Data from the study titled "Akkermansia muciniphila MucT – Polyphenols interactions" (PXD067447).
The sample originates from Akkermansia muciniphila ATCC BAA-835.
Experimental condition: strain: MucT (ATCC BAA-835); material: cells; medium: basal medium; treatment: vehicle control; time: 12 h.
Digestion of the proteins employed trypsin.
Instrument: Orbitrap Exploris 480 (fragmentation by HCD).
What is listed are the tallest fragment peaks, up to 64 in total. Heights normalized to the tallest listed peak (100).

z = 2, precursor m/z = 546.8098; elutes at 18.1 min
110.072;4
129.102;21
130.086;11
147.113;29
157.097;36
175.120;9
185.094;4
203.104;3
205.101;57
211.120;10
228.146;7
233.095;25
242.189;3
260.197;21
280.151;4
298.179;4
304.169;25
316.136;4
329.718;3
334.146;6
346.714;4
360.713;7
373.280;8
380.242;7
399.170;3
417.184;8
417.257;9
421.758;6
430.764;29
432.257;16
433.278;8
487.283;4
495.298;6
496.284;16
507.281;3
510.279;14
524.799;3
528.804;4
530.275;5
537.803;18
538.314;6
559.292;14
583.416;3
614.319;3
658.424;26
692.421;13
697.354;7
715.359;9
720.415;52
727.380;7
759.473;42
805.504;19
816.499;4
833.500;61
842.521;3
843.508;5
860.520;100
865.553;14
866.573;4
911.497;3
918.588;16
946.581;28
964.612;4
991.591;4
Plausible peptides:
1) TMTTLLKER, almost certain, 99%
Formula: C46H85N13O15S
Monoisotopic mass: 1091.6009 Da
Precursor mass error: +3.8 ppm
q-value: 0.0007
Observed mass: 1091.605 Da
Marked peaks:
- 860.520: y7
- 205.101: a2
- 759.473: y6
- 430.764: y7++
- 658.424: y5
- 233.095: b2
- 537.803: prec-H2O++
- 432.257: y3
- 496.284: y8++
- 175.120: y1
- 417.184: b4-H2O
- 380.242: y6++
- 421.758: y7-H2O++
- 334.146: b3
- 185.094: int TT-H2O
- 487.283: y8-H2O++
- 316.136: b3-H2O
- 242.189: int LK
- 329.718: y5++
- 203.104: int TT
Probably co-isolated: ARPGGAPILLK (2+, m/z 546.85): y1 147.113, b2 228.146, y2 260.197, y3 373.280, b6 510.279, y5 583.416, b8 720.415, b9 833.500, y9 865.553, b10 946.581